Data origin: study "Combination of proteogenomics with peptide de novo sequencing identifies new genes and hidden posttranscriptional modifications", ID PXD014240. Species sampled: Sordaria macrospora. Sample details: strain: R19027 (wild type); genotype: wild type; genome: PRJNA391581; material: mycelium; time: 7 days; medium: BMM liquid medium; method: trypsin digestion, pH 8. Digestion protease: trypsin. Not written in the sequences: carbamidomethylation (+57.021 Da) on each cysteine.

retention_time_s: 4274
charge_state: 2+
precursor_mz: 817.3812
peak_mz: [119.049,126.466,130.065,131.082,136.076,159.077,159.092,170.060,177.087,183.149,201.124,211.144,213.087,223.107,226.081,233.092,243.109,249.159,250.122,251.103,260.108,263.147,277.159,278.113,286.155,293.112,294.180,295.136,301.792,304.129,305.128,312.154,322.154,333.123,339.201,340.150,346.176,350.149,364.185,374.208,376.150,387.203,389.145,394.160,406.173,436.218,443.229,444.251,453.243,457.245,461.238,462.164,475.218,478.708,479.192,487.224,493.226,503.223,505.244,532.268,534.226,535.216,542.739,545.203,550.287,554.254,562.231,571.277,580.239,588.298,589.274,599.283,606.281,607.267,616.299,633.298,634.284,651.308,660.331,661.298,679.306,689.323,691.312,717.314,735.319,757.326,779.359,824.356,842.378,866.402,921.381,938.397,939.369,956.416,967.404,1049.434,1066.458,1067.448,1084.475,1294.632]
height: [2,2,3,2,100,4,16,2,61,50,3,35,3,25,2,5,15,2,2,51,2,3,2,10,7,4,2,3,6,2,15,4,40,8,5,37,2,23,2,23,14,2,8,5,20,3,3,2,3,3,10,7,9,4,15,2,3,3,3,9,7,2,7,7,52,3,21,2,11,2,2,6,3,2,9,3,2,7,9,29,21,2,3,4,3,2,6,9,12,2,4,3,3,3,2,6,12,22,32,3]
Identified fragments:
| m/z | ion |
|---|---|
| 177.087 | y2 |
| 340.150 | y3 |
| 550.287 | y5 |
| 350.149 | b2 |
| 479.192 | b3 |
| 580.239 | b4 |
| 679.306 | b5 |
| 842.378 | b6 |
| 956.416 | b7 |
| 1084.475 | b8 |
| 159.077 | y2-H2O |
| 660.331 | y6-H2O |
| 562.231 | b4-H2O |
| 661.298 | b5-H2O |
| 824.356 | b6-H2O |
| 938.397 | b7-H2O |
| 1066.458 | b8-H2O |
| 1067.448 | b8-NH3 |
| 322.154 | a2 |
| 183.149 | int(PI-CO) |
| 201.124 | int(TV) |
| 211.144 | int(PI) |
| 223.107 | int(YS-CO) |
| 233.092 | int(YS-H2O) |
| 243.109 | int(NQ) |
| 251.103 | int(YS) |
| 278.113 | int(YN) |
| 293.112 | int(YE) |
| 339.201 | int(QPI) |
| 346.176 | int(TVY-H2O) |
| 364.185 | int(TVY) |
| 374.208 | int(PIY) |
| 376.150 | int(YET-H2O) |
| 394.160 | int(YET) |
| 406.173 | int(YNQ) |
| 453.243 | int(NQPI) |
| 461.238 | int(PIYS) |
| 493.226 | int(YETV) |
| 503.223 | int(YNQP) |
| 505.244 | int(VYNQ) |
| 136.076 | imm(Y) |
| 159.092 | imm(W) |
Candidates:
#1 WYETVYNQPIYSA (prob. 99%)
Mods: none
Molecular formula: C78H104N16O23
Theoretical neutral mass: 1632.7460 Da
Mass error: +1.1 ppm
Matched intensity: 78%
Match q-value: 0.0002
Observed mass: 1632.748 Da
Peptide ends: one end was not made by the enzyme
Residues the ladder does not order: W1-Y2, P9-I10, S12-A13